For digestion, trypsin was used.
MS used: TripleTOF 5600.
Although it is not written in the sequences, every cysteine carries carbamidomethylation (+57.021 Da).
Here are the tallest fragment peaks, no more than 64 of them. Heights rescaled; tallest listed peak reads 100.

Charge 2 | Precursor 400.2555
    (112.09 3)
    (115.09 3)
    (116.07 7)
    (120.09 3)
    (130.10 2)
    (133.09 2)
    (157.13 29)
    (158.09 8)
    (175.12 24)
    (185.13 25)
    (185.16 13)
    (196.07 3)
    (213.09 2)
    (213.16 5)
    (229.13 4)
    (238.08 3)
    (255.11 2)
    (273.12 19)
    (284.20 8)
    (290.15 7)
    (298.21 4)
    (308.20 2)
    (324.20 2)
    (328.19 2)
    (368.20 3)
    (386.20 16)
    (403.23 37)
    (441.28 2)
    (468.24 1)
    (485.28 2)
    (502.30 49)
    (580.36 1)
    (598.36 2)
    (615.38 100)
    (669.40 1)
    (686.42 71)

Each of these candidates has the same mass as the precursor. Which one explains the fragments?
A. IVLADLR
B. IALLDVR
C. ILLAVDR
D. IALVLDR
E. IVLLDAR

D, namely IALVLDR. Per candidate, the matched b and y ions number 4 for A, 7 for B, 3 for C, 9 for D and 3 for E.

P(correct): 0.99
Peak identities: 112.09 = imm(R-NH3); 157.13 = a2; 158.09 = y1-NH3; 175.12 = y1; 185.13 = b2; 273.12 = y2-NH3; 284.20 = internal ALV; 290.15 = y2; 298.21 = b3; 308.20 = y5++; 386.20 = y3-NH3; 403.23 = y3; 502.30 = y4; 598.36 = y5-NH3; 615.38 = y5; 669.40 = y6-NH3; 686.42 = y6